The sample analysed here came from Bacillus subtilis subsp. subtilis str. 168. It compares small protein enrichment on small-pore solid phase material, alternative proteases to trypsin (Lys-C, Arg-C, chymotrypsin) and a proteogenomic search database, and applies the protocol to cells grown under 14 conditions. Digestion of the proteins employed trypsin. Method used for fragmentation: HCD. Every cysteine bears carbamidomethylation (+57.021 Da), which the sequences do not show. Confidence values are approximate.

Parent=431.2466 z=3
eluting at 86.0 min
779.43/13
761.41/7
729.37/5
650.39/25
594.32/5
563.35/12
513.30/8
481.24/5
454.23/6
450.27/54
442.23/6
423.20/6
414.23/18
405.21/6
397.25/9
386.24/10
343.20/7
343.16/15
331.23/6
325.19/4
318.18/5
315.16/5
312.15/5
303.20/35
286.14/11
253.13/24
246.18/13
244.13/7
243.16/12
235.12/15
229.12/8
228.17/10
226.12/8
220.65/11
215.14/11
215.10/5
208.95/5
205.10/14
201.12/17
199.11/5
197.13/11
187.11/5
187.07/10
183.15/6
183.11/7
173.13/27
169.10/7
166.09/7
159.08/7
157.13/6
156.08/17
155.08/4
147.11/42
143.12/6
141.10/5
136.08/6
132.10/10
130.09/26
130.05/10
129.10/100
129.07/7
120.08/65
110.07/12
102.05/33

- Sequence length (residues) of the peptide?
  12 residues.

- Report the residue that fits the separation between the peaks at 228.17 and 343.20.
  Subtraction gives 115.03, which matches the residue mass of aspartate (D) (115.03).

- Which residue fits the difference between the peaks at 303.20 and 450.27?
  That is a gap of 147.07, so it matches phenylalanine (F) (residue mass 147.07).

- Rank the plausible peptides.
  VKDAVESIFGVK, 99%

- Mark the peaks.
  147.11: y1
246.18: y2
303.20: y3
450.27: y4
563.35: y5
650.39: y6
779.43: y7
228.17: b2
343.20: b3
414.23: b4
513.30: b5
729.37: b7
129.10: y1-H2O
130.09: y1-NH3
761.41: y7-H2O
325.19: b3-H2O
199.11: b4-NH3 2+
386.24: a4
286.14: internal DAV
315.16: internal KDA
318.18: internal IFG
405.21: internal SIFG
102.05: imm E
120.08: imm F

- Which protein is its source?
  Large ribosomal subunit protein uL23 (rplW, P42924), residues 39 to 50.

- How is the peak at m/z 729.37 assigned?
  mz=729.37; ion=b7; description=the first 7 residues (VKDAVES), charge 1+

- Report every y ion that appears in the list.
  y1, y2, y3, y4, y5, y6 and y7.

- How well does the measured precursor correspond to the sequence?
  Against the calculated m/z of 431.2467, the error is -0.3 ppm.